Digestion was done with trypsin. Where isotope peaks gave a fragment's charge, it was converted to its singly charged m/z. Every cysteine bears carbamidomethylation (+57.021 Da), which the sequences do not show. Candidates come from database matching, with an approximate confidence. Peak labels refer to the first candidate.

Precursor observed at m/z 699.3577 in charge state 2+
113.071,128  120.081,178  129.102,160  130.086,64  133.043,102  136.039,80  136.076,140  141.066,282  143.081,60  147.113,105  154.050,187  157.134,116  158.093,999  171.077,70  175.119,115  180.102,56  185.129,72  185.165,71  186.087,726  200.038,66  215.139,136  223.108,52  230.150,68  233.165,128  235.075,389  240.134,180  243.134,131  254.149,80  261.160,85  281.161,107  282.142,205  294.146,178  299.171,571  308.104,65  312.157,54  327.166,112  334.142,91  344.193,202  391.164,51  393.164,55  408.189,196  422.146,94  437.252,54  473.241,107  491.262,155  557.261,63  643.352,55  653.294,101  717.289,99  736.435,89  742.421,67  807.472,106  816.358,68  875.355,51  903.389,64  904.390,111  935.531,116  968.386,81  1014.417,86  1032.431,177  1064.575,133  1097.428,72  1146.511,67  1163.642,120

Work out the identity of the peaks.
y1 = 175.119 | y3 = 437.252 | y6 = 736.435 | y7 = 807.472 | y8 = 935.531 | y9 = 1064.575 | y10 = 1163.642 | b2 = 235.075 | b3 = 334.142 | y1-NH3 = 158.093 | b2-CH4SO = 171.077 | Y immonium = 136.076

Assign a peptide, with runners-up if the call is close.
#1 SM(+15.99)VEQASIVYVR - 0.99